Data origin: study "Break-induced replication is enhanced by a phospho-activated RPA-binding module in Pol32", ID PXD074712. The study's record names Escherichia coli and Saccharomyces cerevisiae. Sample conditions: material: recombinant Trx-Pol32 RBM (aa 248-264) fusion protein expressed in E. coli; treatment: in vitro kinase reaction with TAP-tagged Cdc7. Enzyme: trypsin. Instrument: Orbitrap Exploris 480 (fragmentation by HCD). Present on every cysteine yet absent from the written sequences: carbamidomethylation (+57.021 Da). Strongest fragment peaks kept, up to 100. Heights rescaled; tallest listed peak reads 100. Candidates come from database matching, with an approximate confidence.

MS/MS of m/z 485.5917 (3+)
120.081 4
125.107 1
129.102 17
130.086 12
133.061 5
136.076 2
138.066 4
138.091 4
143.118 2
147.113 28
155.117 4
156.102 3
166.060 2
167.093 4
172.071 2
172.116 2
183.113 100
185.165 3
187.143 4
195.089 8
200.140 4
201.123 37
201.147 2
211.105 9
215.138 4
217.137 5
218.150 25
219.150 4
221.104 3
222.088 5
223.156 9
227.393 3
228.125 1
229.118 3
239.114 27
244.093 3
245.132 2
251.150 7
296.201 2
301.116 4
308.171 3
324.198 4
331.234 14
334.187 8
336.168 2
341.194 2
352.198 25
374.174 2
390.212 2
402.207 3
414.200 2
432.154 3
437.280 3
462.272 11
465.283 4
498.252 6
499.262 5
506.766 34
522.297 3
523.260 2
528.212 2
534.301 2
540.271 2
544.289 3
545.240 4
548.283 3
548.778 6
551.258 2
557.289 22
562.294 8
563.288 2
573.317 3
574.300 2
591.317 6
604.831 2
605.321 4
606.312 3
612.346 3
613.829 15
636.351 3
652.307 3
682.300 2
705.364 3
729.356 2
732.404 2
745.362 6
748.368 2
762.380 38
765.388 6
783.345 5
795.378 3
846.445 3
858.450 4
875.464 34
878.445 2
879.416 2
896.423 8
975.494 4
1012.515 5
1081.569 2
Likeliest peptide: EVLTHIGNEMLAK (confidence 99%)
Mods: none | Error: -4.6 ppm | Matched intensity: 64% | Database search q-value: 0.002 | Protein: PTS system galactitol-specific EIIA component (gatA, P69814) | Protein positions: 17-29 | Protein's organism: Escherichia coli | Peptide ends: one end was not made by the enzyme
Assigned peaks: y7 = 762.380, a2 = 201.123, y8 = 875.464, y9^2 = 506.766, y1 = 147.113, internal TH = 239.114, y2 = 218.150, internal LTH = 352.198, y10^2 = 557.289, y1-H2O = 129.102, y11^2 = 613.829, y3 = 331.234, y1-NH3 = 130.086, y4 = 462.272, internal HI-CO = 223.156, b2-H2O = 211.105, internal LTH-H2O = 334.187, b5-H2O = 562.294, internal HI = 251.150, y9-NH3^2 = 498.252, y10-NH3^2 = 548.778, y5 = 591.317, internal ML-CO = 217.137, y9 = 1012.515, b9-H2O = 975.494, y2-H2O = 200.140, internal LT = 215.138, internal LT-CO = 187.143, y11-NH3^2 = 605.321, internal LTHI = 465.283, internal GNE = 301.116, b8-H2O = 846.445, y6 = 705.364, b2 = 229.118, internal HIG = 308.171, internal TH-H2O = 221.104, y10-H2O^2 = 548.283, internal NE = 244.093, internal GNEM = 432.154, internal EML = 374.174, internal ML = 245.132, b7-H2O = 732.404, y11-H2O^2 = 604.831, internal IGNE = 414.200, internal GN = 172.071